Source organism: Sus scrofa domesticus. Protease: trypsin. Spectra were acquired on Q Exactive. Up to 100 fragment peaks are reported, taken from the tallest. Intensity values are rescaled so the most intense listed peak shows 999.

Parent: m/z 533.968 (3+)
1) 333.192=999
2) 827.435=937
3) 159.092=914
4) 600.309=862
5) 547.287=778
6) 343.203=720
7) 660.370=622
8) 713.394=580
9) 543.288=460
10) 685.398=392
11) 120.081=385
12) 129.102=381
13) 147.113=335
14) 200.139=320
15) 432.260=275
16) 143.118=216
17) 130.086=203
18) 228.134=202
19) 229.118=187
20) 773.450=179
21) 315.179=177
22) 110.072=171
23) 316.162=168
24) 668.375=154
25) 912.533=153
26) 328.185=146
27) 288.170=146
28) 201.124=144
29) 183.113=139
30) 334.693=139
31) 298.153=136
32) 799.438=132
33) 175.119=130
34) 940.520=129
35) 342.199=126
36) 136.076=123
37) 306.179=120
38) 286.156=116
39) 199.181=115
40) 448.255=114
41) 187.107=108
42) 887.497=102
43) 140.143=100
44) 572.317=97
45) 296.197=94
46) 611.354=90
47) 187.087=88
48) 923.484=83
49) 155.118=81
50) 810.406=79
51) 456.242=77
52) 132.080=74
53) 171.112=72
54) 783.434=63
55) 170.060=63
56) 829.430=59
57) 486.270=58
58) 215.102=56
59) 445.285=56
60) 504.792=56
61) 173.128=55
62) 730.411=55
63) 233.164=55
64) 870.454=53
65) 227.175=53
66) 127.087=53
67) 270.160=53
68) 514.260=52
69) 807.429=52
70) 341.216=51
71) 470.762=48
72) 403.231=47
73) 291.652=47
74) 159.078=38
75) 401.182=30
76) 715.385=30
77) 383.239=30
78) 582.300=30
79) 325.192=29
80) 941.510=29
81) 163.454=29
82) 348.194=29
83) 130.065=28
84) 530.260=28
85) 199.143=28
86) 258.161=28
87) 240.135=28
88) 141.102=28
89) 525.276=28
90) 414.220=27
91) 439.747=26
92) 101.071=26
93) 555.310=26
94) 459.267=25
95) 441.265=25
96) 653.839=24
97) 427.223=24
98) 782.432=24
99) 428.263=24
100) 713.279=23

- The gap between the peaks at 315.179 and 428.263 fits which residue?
  The gap amounts to 113.084; the matching residue is leucine or isoleucine (L/I) at residue mass 113.084.

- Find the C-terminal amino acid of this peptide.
  K, that is, lysine.

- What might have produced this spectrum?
  GTRLDGLNLIDVWK (confident)

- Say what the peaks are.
  y_1-18 (129.102) | y_1-17 (130.086) | GL-28 internal (143.118) | y_1 (147.113) | b_2 (159.078) | immonium W (159.092) | GL internal (171.112) | DV-28 internal (187.107) | LI-28 internal (199.181) | LN-28 internal (200.139) | LD-28 internal (201.124) | DV internal (215.102) | LI internal (227.175) | LN internal (228.134) | LD internal (229.118) | VW-28 internal (258.161) | VW internal (286.156) | b_6-18(2+) (291.652) | b_3-17 (298.153) | b_3 (315.179) | y_2-17 (316.162) | IDV internal (328.185) | y_2 (333.192) | LNL internal (341.216) | LID internal (342.199) | b_7-18(2+) (348.194) | DVW internal (401.182) | b_8(2+) (414.220) | b_4 (428.263) | y_3 (432.260) | NLID internal (456.242) | b_9(2+) (470.762) | TRLD internal (486.270) | b_5-18 (525.276) | y_4-17 (530.260) | b_5 (543.288) | y_4 (547.287) | a_6 (572.317) | b_6-18 (582.300) | b_6 (600.309) | y_5 (660.370) | a_7 (685.398) | b_7 (713.394) | y_6 (773.450) | a_8 (799.438) | b_8-17 (810.406) | b_8 (827.435) | y_7 (887.497) | b_9 (940.520)

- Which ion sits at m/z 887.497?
  The ion observed at m/z 887.497 is y_7. It represents the last 7 residues (NLIDVWK), charge 1+.

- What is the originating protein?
  Alkaline phosphatase (ALPL, A0A8D1WF37), residues 555 to 568 (other genes whose proteins hold it: 5).

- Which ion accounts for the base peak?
  Identity of m/z 333.192: y_2 - the last 2 residues (WK), charge 1+.